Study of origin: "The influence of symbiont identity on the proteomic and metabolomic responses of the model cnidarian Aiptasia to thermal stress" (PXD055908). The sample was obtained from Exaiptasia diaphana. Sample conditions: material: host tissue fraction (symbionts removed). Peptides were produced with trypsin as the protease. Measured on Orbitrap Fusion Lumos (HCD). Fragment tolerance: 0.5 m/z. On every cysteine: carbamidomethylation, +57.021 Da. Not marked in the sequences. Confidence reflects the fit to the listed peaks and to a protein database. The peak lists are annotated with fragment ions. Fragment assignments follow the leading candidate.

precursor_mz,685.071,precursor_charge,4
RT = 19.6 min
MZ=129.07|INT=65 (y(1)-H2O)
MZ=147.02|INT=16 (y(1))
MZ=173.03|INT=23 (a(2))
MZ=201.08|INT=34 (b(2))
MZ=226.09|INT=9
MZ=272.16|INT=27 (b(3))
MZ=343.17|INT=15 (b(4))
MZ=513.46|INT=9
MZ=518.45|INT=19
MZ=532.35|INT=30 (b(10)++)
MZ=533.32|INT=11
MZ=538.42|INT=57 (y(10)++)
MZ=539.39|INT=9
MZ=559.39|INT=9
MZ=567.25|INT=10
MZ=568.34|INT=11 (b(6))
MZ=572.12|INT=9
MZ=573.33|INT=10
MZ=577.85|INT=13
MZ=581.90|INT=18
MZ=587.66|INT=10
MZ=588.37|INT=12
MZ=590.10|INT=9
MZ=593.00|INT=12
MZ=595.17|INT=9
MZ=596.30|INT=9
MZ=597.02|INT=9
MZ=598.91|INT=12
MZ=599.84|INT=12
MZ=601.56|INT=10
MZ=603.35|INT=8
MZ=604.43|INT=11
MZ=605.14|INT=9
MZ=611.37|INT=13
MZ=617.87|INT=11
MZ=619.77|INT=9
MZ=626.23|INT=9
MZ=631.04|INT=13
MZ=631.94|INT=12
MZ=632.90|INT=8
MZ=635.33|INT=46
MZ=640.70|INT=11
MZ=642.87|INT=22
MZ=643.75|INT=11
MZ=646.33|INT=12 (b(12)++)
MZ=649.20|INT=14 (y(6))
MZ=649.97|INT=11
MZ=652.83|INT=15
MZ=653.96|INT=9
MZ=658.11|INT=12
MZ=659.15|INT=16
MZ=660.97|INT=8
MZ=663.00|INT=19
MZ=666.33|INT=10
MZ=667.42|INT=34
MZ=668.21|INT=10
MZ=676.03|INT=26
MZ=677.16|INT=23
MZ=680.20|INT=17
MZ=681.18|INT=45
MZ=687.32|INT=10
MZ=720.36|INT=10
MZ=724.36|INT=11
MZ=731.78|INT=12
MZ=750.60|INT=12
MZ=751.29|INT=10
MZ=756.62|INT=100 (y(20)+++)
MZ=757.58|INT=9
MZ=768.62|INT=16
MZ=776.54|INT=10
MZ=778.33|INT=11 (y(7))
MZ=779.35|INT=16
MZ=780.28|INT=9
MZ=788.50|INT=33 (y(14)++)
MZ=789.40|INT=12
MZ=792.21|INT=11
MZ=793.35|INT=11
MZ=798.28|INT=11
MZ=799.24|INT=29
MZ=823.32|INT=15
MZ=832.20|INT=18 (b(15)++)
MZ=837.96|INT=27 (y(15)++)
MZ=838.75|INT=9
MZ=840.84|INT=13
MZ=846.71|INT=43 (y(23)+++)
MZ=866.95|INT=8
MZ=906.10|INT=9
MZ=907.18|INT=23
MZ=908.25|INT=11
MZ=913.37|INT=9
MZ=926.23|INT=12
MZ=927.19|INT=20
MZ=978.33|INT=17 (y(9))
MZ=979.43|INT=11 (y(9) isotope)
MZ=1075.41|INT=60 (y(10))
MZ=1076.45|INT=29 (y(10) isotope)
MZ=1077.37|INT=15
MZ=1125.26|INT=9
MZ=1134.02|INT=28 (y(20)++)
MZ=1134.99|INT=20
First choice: AEAAKPDENHVEENKPAEESQSAEK - near certain, 99%
Modifications: none
Formula: C112H177N33O47
Backbone bonds with an ion: 13 of 24
From protein: Failed axon connections protein (A0A913XQ18)
Protein positions: 17-41